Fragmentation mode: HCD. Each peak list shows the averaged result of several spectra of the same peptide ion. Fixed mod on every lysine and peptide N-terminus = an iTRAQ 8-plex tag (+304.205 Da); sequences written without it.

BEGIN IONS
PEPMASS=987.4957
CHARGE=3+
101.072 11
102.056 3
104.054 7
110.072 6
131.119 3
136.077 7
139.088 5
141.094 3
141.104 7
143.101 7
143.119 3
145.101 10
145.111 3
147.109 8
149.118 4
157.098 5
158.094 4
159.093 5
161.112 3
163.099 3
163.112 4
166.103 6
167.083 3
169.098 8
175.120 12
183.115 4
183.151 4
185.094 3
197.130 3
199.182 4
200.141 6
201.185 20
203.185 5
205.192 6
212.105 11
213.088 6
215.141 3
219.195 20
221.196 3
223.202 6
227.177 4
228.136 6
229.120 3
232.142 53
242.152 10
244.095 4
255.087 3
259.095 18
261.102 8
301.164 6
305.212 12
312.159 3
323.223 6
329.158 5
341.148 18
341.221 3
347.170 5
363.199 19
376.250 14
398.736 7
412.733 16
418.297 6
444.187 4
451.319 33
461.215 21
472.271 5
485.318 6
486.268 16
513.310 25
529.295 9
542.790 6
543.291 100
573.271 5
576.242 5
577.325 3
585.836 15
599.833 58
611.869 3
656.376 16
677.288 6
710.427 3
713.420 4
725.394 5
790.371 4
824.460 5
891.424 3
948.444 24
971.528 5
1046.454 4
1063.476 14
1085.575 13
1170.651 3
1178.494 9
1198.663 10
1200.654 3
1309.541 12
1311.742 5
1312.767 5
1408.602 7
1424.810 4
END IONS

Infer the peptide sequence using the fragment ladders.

In neutral form, the 3+ precursor at m/z 987.4957 has a mass of 2959.465 Da.

y series, read from the C-terminus, beginning at water plus a proton (19.018):
y1 175.120: +156.102 = R
y2 232.142: +57.022 = G
y3 347.170: +115.028 = a mass that would fit D
y4 461.215: +114.045 = N
y5 576.242: +115.027 = D
y6 677.288: +101.046 = T
y7 790.371: +113.083 = L/I
y8 891.424: +101.053 = T
y9 948.444: +57.020 = G
y10 1063.476: +115.032 = a mass that would fit D
y11 1178.494: +115.018 = D
y12 1309.541: +131.047 = M
y13 1408.602: +99.061 = V
From the last y ion to the intact peptide (MH+): 1551.87 = residues left unassigned

In the b series, reading runs from the N-terminus and begins at a proton (1.007):
b1 376.250: +375.243 = A with the terminal +304.21
b2 513.310: +137.060 = H
b4 725.394: +212.084 = possibly D + P (order not shown)
b5 824.460: +99.066 = V
b6 971.528: +147.068 = F
b7 1085.575: +114.047 = N
b8 1198.663: +113.088 = L/I
b9 1311.742: +113.079 = L/I

Between the cleavages of b 1311.742 and y 1408.602, by the precursor mass: 241.14 = possibly L/I + Q (order not shown)

These steps get as far as AH[212.084]VFNLL[241.14]VMD[115.032]GTLTDN[115.028]GR, leaving the gaps open. Leu and Ile weigh the same, so both are written L.

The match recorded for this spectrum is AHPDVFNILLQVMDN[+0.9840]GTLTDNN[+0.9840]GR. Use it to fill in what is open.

- PD: calculated 212.080, observed 212.084
- LQ: calculated 241.143, observed 241.14
- N[+0.9840]: calculated 115.027, observed 115.032
- N[+0.9840]: calculated 115.027, observed 115.028
Peptide mass: 2959.465 Da (calculated).

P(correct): 99%
Assignments: 175.120 y1, 232.142 y2, 347.170 y3, 461.215 y4, 576.242 y5, 677.288 y6, 790.371 y7, 891.424 y8, 948.444 y9, 1063.476 y10, 1178.494 y11, 1309.541 y12, 1408.602 y13, 376.250 b1, 513.310 b2, 725.394 b4, 363.199 b4++, 824.460 b5, 412.733 b5++, 971.528 b6, 486.268 b6++, 1085.575 b7, 543.291 b7++, 1198.663 b8, 599.833 b8++, 1311.742 b9, 656.376 b9++, 158.094 y1-NH3, 329.158 y3-H2O, 444.187 y4-NH3, 1046.454 y10-NH3, 485.318 a2, 1170.651 a8, 185.094 int(PD-CO), 197.130 int(TL-H2O), 199.182 int(IL-CO), 200.141 int(NI-CO), 213.088 int(PD), 215.141 int(TL), 227.177 int(IL), 228.136 int(NI), 242.152 int(LQ), 312.159 int(PDV), 341.221 int(NIL), 573.271 int(PDVFN), 101.072 immonium Q, 104.054 immonium M, 110.072 immonium H, 305.212 whole tag, 1312.767 b9 iso1